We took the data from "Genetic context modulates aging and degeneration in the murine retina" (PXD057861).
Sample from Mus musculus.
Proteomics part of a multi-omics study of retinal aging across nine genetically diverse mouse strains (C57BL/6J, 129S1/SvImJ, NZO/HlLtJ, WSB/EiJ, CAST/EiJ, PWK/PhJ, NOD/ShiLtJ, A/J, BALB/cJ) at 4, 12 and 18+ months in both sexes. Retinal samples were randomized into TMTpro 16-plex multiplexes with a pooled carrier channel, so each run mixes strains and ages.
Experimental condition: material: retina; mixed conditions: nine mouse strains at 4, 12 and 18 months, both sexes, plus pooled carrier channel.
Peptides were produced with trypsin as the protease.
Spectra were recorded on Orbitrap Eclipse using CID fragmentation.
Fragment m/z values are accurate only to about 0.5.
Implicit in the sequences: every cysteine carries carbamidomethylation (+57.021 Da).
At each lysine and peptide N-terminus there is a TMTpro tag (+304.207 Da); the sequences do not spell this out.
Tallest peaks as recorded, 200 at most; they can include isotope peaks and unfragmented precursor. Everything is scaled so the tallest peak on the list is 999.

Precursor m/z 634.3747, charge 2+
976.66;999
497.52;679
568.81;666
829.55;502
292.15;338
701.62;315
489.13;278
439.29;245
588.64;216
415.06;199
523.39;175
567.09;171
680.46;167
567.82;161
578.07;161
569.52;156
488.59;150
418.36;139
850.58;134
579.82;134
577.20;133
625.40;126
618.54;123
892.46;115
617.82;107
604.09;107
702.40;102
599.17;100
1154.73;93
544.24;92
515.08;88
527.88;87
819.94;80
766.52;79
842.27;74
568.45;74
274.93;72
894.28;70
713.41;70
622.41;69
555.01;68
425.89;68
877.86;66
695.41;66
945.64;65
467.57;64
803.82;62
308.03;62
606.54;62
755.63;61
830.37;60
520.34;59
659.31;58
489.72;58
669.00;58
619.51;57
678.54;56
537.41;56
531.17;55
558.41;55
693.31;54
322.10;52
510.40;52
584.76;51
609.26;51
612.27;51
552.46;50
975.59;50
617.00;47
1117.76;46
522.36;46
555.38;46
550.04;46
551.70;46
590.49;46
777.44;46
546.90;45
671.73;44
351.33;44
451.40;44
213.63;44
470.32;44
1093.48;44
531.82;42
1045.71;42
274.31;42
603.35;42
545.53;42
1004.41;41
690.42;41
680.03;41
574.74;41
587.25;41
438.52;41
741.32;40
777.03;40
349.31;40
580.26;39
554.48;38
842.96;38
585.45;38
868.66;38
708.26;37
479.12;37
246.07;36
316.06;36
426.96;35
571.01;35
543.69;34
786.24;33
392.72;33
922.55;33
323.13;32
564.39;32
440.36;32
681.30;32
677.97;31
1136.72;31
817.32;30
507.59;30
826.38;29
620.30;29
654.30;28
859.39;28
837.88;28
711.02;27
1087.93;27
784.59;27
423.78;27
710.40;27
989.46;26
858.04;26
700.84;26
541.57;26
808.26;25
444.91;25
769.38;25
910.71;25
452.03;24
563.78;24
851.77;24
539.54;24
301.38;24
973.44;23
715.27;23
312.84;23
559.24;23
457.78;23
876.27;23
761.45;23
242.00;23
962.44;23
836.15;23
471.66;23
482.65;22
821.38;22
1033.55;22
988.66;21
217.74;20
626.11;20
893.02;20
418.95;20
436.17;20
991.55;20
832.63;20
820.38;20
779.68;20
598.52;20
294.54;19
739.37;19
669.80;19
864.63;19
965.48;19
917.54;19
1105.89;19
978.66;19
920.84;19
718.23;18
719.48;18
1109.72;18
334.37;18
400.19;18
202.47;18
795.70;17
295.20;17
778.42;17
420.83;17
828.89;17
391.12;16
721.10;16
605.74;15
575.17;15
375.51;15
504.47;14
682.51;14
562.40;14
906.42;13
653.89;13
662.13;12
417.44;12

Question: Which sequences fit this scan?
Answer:
1. IGLIQFCL, 98%

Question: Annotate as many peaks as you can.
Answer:
- 292.15: y2 +CL
- 439.29: y3 +F
- 567.09: y4 +Q
- 680.46: y5 +I
- 850.58: y7 +GL
- 418.36: b1 +I
- 588.64: b3 +GL
- 701.62: b4 +I
- 829.55: b5 +Q
- 976.66: b6 +F
- 1136.72: b7 +C
- 625.40: parent-H2O^2
- 440.36: y3 M+1
- 681.30: y5 M+1
- 830.37: b5 M+1
- 851.77: y7 M+1

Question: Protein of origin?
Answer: T-complex protein 1 subunit delta (Cct4, P80315), residues 246 to 253.